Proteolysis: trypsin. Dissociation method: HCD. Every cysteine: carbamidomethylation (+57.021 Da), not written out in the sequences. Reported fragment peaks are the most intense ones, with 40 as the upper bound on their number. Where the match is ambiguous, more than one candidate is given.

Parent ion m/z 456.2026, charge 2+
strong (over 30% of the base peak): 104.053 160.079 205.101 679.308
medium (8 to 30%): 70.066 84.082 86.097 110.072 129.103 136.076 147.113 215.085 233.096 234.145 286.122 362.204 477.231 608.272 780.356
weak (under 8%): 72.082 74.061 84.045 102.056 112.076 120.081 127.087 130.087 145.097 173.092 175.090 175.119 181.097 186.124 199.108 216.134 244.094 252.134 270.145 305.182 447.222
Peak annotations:
147.113: y1
234.145: y2
305.182: y3
362.204: y4
477.231: y5
608.272: y6
679.308: y7
780.356: y8
233.096: b2
129.103: y1-H2O
130.087: y1-NH3
216.134: y2-H2O
173.092: y4-NH3²⁺
215.085: b2-H2O
286.122: b3-H2O
205.101: a2
244.094: int(DGA)
74.061: imm. T
84.082: imm. K-NH3
104.053: imm. M
Peptide: MTAMDGASK, very high
PTMs: none
Chemical formula: C35H62N10O14S2
Calculated monoisotopic mass: 910.3888 Da
Precursor error: +2.0 ppm
Intensity explained: 67%
Bonds covered: 8 of 8
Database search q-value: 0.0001